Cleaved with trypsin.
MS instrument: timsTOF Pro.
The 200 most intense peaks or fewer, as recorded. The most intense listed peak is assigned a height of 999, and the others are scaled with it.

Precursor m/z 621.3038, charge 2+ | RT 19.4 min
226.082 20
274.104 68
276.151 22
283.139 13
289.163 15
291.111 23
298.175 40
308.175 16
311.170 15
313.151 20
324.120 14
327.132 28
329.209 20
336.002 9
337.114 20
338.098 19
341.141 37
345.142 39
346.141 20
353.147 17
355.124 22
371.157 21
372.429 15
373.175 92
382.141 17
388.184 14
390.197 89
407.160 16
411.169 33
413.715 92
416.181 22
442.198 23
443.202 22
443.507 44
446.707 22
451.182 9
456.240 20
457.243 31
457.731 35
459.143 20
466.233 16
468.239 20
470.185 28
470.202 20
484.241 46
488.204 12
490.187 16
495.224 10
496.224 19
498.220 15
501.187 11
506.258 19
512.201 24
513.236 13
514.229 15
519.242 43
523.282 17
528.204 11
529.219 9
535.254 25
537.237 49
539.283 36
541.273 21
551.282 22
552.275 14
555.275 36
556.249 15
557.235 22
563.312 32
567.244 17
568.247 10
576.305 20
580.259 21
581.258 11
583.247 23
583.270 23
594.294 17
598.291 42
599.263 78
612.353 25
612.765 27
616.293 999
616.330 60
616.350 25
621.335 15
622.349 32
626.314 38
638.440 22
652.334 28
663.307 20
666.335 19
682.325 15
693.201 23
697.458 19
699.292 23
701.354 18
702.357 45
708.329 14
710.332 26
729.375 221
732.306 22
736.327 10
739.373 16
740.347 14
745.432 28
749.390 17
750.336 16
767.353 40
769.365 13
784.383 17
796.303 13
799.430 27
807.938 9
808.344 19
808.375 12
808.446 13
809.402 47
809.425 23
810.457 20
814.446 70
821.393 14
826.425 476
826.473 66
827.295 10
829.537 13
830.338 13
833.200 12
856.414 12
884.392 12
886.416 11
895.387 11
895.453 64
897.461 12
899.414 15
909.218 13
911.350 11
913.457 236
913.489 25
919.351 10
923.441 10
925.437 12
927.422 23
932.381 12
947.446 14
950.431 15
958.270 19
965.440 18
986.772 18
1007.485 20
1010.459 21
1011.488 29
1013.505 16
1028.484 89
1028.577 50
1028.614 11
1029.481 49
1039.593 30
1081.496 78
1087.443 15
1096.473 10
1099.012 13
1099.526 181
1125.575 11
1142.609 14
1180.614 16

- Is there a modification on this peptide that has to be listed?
  No, nothing to report.

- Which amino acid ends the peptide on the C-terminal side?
  The residue is lysine (K).

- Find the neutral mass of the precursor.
  First m/z − 1.00728, then × 2: 1240.593 Da.

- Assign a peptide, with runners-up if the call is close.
  - AAADSPLPENEK (99%)

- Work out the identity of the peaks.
  616.29 y5; 826.43 y7; 913.46 y8; 729.38 y6; 1099.53 y10; 373.18 y3-NH3; 413.72 y7 2+; 1028.48 y9; 390.20 y3; 599.26 y5-NH3; 1081.50 y10-H2O; 274.10 int(ADS); 895.45 y8-H2O; 1029.48 y9 isotope; 809.40 y7-NH3; 519.24 y4; 598.29 y5-H2O; 298.18 int(SPL); 345.14 int(AADS); 626.31 b7; 457.24 y8 2+; 470.19 int(PENE); 416.18 b5; 276.15 y2; 551.28 int(PLPEN); 371.16 int(ADSP); 1010.46 y9-H2O; 388.18 a5; 513.24 b6; 495.22 b6-H2O

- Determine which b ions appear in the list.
  b5, b6 and b7.

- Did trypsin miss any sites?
  Zero.